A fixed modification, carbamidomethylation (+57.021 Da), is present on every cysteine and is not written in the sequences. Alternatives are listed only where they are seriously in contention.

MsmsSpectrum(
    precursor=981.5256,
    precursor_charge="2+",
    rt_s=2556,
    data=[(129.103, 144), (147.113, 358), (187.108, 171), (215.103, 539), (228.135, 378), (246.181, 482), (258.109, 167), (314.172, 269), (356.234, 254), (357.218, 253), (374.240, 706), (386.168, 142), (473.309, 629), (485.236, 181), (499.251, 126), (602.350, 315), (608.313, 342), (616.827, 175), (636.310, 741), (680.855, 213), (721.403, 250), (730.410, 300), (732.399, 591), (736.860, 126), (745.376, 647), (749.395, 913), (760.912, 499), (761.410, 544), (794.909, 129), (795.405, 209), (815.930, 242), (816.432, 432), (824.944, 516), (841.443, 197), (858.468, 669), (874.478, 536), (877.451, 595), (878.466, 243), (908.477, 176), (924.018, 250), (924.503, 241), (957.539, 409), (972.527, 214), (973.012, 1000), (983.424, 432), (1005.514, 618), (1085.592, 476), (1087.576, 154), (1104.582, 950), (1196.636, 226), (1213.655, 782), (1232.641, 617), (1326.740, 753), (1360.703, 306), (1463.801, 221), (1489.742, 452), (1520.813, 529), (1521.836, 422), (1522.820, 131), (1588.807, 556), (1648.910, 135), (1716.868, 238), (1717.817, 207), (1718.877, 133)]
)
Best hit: DVVQGHLQQVQQEVQVK
Estimated confidence: confident, 99%
PTMs: none
Molecular formula: C84H140N26O28
Calculated monoisotopic mass: 1961.0330 Da
Precursor error: +1.8 ppm
Matched intensity: 91%
Backbone bonds with an ion: 16 of 16
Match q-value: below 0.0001
Organism: Mus musculus
Precursor neutral mass: 1961.037 Da
Labelled peaks:
| m/z | ion |
|---|---|
| 129.103 | y1-H2O |
| 147.113 | y1 |
| 187.108 | a2 |
| 215.103 | b2 |
| 228.135 | int. VQ |
| 246.181 | y2 |
| 258.109 | int. QE |
| 314.172 | b3 |
| 357.218 | y3-NH3 |
| 374.240 | y3 |
| 386.168 | int. QQE |
| 473.309 | y4 |
| 485.236 | int. VQQE |
| 499.251 | b5 |
| 602.350 | y5 |
| 608.313 | b11-NH3^2 |
| 616.827 | b11^2 |
| 636.310 | b6 |
| 680.855 | b12^2 |
| 721.403 | a7 |
| 730.410 | y6 |
| 732.399 | y12^2 |
| 736.860 | b13-NH3^2 |
| 745.376 | b13^2 |
| 749.395 | b7 |
| 760.912 | y13^2 |
| 761.410 | y13^2 13C |
| 794.909 | b14^2 |
| 795.405 | b14^2 13C |
| 815.930 | y14-H2O^2 |
| 816.432 | y14-NH3^2 |
| 824.944 | y14^2 |
| 841.443 | y7-NH3 |
| 858.468 | y7 |
| 874.478 | y15^2 |
| 877.451 | b8 |
| 908.477 | b16^2 |
| 924.018 | y16^2 |
| 957.539 | y8 |
| 972.527 | parent-H2O^2 |
| 973.012 | parent-NH3^2 |
| 1005.514 | b9 |
| 1085.592 | y9 |
| 1104.582 | b10 |
| 1196.636 | y10-NH3 |
| 1213.655 | y10 |
| 1232.641 | b11 |
| 1326.740 | y11 |
| 1360.703 | b12 |
| 1463.801 | y12 |
| 1489.742 | b13 |
| 1520.813 | y13 |
| 1588.807 | b14 |
| 1716.868 | b15 |

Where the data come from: Taxon: Mus musculus. Experimental condition: material: primary myoblasts; genotype: floxed control (Tnf flox); time: 2 days differentiation; extract: nuclear protein fraction. The sample was digested using trypsin. The measurements used Orbitrap Exploris 480 as the mass spectrometer and HCD for fragmentation.